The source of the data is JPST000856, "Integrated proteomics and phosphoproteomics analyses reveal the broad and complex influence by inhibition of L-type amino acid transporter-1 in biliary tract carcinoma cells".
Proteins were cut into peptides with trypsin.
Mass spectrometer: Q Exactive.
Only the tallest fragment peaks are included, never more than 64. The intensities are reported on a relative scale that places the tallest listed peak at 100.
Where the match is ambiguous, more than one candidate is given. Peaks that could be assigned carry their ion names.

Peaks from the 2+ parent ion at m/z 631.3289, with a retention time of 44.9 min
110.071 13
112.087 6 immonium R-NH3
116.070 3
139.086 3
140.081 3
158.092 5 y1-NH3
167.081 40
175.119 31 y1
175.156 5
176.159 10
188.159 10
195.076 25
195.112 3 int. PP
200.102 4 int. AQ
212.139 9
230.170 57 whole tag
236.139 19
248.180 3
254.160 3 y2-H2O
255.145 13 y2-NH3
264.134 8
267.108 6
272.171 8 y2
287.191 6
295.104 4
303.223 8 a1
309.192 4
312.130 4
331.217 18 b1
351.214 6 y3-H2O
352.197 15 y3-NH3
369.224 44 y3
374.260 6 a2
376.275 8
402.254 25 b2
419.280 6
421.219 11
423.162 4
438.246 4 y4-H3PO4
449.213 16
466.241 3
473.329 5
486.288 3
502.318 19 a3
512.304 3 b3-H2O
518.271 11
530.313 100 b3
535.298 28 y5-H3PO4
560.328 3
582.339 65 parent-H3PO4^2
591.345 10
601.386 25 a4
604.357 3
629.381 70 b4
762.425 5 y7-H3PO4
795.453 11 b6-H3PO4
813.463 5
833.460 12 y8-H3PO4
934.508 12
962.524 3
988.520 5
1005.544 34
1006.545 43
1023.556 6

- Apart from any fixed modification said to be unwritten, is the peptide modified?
  Yes. Modification(s): a TMT 6/10/11-plex tag on the N-terminus and phosphorylation on S6.

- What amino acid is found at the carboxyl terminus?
  That is arginine (R).

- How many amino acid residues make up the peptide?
  Length: 9 residues.

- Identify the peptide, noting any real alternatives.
  [+229.1629]-TAQVPS[+79.9663]PPR - secure

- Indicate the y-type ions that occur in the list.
  y1, y2 and y3.